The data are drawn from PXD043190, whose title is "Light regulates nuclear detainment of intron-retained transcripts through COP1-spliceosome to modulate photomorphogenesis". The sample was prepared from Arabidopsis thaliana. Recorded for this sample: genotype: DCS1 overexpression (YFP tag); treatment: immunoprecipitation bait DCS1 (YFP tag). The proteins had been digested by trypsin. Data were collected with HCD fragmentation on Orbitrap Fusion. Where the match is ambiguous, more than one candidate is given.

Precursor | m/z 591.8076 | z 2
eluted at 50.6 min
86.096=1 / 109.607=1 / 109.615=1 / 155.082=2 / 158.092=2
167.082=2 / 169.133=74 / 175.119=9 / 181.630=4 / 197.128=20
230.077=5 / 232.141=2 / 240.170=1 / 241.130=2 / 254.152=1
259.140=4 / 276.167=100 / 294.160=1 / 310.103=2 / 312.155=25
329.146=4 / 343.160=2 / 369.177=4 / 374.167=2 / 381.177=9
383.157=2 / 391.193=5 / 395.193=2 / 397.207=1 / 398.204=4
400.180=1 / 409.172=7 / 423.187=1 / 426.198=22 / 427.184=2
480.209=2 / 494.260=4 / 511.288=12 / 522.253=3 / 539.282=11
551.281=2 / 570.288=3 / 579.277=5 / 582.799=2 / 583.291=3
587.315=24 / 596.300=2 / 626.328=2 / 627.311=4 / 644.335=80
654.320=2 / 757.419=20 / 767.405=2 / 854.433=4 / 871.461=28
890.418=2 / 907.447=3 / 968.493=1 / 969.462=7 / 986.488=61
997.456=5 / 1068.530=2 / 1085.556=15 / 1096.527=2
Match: PVDNLGPVDTR, near certain, 99%
Formula: C50H83N15O18
Monoisotopic mass: 1181.6041 Da
Precursor mass error: -2.9 ppm
Precursor neutral mass: 1181.601 Da
Peptide ends: one end was not made by the enzyme
Explained peaks: 175.119 is y(1); 276.167 is y(2); 391.193 is y(3); 587.315 is y(5); 294.160 is y(5)++; 644.335 is y(6); 757.419 is y(7); 871.461 is y(8); 986.488 is y(9); 1085.556 is y(10); 197.128 is b(2); 312.155 is b(3); 426.198 is b(4); 539.282 is b(5); 596.300 is b(6); 907.447 is b(9); 158.092 is y(1)-NH3; 259.140 is y(2)-NH3; 374.167 is y(3)-NH3; 570.288 is y(5)-NH3; 626.328 is y(6)-H2O; 627.311 is y(6)-NH3; 854.433 is y(8)-NH3; 969.462 is y(9)-NH3; 1068.530 is y(10)-NH3; 409.172 is b(4)-NH3; 522.253 is b(5)-NH3; 579.277 is b(6)-NH3; 890.418 is b(9)-NH3; 169.133 is a(2); 398.204 is a(4); 511.288 is a(5); 582.799 is p-H2O++; 583.291 is p-NH3++; 155.082 is int GP; 230.077 is int DN; 254.152 is int GPV; 329.146 is int VDN; 343.160 is int DNL; 369.177 is int GPVD; 400.180 is int DNLG; 86.096 is imm(L/I)